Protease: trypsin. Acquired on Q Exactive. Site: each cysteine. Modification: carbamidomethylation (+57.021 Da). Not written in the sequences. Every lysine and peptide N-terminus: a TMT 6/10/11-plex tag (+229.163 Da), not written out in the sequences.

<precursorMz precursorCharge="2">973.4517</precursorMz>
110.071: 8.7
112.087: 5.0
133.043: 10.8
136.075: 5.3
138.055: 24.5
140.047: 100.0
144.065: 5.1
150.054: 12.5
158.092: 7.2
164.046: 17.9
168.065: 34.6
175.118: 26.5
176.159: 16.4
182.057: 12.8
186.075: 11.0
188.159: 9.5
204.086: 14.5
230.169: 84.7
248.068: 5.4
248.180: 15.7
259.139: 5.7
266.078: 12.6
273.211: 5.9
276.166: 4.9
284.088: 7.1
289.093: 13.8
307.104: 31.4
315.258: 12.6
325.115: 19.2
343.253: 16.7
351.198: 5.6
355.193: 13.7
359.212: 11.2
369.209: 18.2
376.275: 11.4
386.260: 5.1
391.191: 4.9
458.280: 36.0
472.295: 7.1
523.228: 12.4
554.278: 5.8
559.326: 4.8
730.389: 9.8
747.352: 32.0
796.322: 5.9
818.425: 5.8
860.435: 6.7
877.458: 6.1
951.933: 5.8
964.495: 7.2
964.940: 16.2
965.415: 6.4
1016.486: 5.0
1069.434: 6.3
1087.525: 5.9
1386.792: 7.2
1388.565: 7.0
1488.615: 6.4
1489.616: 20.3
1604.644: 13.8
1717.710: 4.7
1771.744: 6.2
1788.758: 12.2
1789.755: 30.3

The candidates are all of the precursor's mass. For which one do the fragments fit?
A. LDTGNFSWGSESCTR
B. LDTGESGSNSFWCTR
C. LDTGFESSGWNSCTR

Choice A (LDTGNFSWGSESCTR).

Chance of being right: 99%
Peak identities:
ion	m/z
immonium R-NH3	112.087
immonium C(cam)	133.043
y1-NH3	158.092
y1	175.118
tag ion	230.169
y2-NH3	259.139
y2	276.166
a1	315.258
b1	343.253
b2	458.280
y4	523.228
b3	559.326
b5	730.389
y7	796.322
b6-NH3	860.435
b6	877.458
b7	964.495
p-NH3²⁺	964.940
y9	1069.434
y13	1488.615